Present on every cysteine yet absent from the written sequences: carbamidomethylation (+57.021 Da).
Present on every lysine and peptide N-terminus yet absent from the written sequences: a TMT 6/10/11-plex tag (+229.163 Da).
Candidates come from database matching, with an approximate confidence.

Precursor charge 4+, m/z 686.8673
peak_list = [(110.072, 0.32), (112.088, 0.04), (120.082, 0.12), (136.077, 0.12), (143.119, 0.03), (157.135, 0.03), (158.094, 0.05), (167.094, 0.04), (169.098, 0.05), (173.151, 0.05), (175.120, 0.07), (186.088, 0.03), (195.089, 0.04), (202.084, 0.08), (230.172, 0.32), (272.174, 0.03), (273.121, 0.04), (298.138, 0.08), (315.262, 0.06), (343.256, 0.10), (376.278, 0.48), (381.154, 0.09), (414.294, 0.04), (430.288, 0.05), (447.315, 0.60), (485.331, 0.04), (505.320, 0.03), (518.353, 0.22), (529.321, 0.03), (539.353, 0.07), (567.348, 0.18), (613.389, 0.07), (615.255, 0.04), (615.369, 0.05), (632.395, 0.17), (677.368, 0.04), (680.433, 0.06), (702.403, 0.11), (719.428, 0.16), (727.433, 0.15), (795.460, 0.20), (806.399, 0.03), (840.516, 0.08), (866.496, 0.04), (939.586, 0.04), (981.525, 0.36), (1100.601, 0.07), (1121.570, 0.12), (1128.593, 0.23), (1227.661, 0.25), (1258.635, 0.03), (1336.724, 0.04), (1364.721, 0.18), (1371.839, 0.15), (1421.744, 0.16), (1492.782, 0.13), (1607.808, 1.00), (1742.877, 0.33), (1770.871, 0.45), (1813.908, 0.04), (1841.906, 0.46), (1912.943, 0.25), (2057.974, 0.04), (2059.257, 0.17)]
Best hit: LSHLDADFVHGADYAALSNAAK (0.99)
PTMs: only the fixed ones
Molecular formula: C117[13C]8H192N30[15N]2O37
Theoretical neutral mass: 2743.4335 Da
Precursor error: +2.4 ppm
Matched intensity: 84%
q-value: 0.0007
Organism: Cupriavidus necator
Stretches of unproven order: none
Peak labels:
b13: 1607.808
y2: 447.315
y1: 376.278
b15: 1841.906
b14: 1770.871
b7: 981.525
a14: 1742.877
tag ion: 230.172
immonium H: 110.072
b16: 1912.943
b9: 1227.661
b8: 1128.593
y3: 518.353
b5: 795.460
b3: 567.348
b10: 1364.721
y4: 632.395
y5: 719.428
b11: 1421.744
b12: 1492.782
immonium Y: 136.077
immonium F: 120.082
y5-NH3: 702.403
b1: 343.256
internal HGAD: 381.154
internal SN: 202.084
a8: 1100.601
a3: 539.353
b4: 680.433
a1: 315.262
b2: 430.288
y4-NH3: 615.369
internal NA-CO: 158.094
b6: 866.496
internal SNA: 273.121
a10: 1336.724
internal HG-CO: 167.094
a15: 1813.908
internal HG: 195.089
internal NA: 186.088

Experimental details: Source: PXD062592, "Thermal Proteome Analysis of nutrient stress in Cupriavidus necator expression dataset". The biological source of the sample is Cupriavidus necator H16. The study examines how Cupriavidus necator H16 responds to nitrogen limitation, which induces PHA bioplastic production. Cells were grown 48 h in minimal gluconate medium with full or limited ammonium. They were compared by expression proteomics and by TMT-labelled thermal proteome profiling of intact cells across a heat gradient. The sample: strain: H16; material: cells. The peptides result from digestion with trypsin. Instrument | Q Exactive. Fragment peaks have been charge-reduced to 1+ wherever their charge could be determined.